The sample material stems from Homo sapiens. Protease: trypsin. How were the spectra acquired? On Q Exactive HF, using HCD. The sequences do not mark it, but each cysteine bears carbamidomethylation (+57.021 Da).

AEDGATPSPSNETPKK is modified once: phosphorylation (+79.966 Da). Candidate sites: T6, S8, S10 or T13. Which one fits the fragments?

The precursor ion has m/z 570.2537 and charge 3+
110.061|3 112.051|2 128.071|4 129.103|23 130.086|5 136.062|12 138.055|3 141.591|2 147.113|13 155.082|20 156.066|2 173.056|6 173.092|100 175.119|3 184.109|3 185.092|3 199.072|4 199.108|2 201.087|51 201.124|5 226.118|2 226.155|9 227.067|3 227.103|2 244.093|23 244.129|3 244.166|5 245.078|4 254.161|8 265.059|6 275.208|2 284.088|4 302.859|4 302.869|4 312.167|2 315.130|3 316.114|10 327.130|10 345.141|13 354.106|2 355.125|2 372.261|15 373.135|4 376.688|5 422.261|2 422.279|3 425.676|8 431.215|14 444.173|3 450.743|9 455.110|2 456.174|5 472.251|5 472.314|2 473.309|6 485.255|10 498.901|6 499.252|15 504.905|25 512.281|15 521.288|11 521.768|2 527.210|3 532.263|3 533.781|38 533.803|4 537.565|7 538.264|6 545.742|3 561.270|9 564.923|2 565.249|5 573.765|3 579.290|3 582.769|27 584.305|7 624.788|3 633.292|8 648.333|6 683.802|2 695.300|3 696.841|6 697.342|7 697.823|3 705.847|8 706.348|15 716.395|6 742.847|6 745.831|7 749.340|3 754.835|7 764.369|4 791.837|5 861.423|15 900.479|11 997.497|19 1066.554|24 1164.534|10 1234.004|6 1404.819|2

y(10)^2+ at 582.769 and y(10) at 1164.534 can be matched with the modification on S8, but not with it on T6. Fits S8, not S10: y(8)^2+ at 450.743 and y(8) at 900.479. Compatible with y(8)^2+ at 450.743, y(4) at 473.309 and y(8) at 900.479: S8. Not compatible: T13. The peptide is AEDGATPS(ph)PSNETPKK, with the modification on S8.

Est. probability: 0.99
Fragment annotation: 147.113: y(1) | 275.208: y(2) | 372.261: y(3) | 473.309: y(4) | 716.395: y(6) | 900.479: y(8) | 450.743: y(8)^2+ | 1164.534: y(10) | 582.769: y(10)^2+ | 633.292: y(11)^2+ | 754.835: y(14)^2+ | 201.087: b(2) | 316.114: b(3) | 373.135: b(4) | 444.173: b(5) | 129.103: y(1)-H2O | 130.086: y(1)-NH3 | 485.255: y(9)-H3PO4^2+ | 1066.554: y(10)-H3PO4 | 533.781: y(10)-H3PO4^2+ | 573.765: y(10)-H2O^2+ | 584.305: y(11)-H3PO4^2+ | 648.333: y(13)-H3PO4^2+ | 705.847: y(14)-H3PO4^2+ | 745.831: y(14)-H2O^2+ | 355.125: b(4)-H2O | 527.210: b(6)-H2O | 173.092: a(2) | 345.141: a(4) | 173.056: int. DG | 185.092: int. PS | 199.108: int. TP | 226.155: int. PK | 227.067: int. ED-H2O | 244.093: int. NE | 245.078: int. ED | 265.059: int. PS(ph)